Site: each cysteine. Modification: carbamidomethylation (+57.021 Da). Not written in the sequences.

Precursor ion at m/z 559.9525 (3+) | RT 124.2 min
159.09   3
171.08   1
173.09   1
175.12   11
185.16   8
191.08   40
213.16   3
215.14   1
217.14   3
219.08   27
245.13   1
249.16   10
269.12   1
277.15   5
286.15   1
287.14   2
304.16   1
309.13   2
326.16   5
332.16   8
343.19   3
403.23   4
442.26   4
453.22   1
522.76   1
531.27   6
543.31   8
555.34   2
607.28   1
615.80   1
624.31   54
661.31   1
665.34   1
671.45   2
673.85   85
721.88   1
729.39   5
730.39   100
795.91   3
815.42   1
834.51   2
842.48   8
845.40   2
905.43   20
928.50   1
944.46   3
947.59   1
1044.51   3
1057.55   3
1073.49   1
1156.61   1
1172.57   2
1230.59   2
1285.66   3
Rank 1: SMIVWRPFEEVER
Estimated confidence: secure
Chemical formula: C76H116N20O21S | Monoisotopic mass: 1676.8345 Da | Error: +0.7 ppm | Precursor neutral mass: 1676.836 Da
Ion assignments:
| m/z | ion |
|---|---|
| 159.09 | imm. W |
| 175.12 | y1 |
| 185.16 | int(IV-28) |
| 191.08 | a2 |
| 213.16 | int(IV) |
| 217.14 | int(MI-28) |
| 219.08 | b2 |
| 245.13 | int(MI) |
| 286.15 | y2-18 |
| 287.14 | y2-17 |
| 304.16 | y2 |
| 332.16 | b3 |
| 343.19 | int(WR) |
| 403.23 | y3 |
| 442.26 | int(VWR) |
| 453.22 | y7(2+) |
| 522.76 | y8-17(2+) |
| 531.27 | y8(2+) |
| 555.34 | int(IVWR) |
| 615.80 | y9-17(2+) |
| 624.31 | y9(2+) |
| 661.31 | y5 |
| 673.85 | y10(2+) |
| 730.39 | y11(2+) |
| 795.91 | y12(2+) |
| 905.43 | y7 |
| 1044.51 | y8-17 |
| 1230.59 | y9-17 |

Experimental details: Sampled organism(s): Aquifex aeolicus. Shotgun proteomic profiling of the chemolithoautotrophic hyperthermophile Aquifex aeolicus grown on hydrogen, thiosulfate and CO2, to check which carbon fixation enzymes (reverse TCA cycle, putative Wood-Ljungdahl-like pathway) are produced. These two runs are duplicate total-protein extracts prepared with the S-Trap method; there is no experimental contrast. Sample conditions: strain: VF5; material: cells; medium: SME mineral medium with thiosulfate under H2/CO2; time: late exponential phase; extract: total protein extract (5% SDS), S-Trap digestion. The peptides result from digestion with trypsin. Which instrument and fragmentation? Q Exactive and HCD.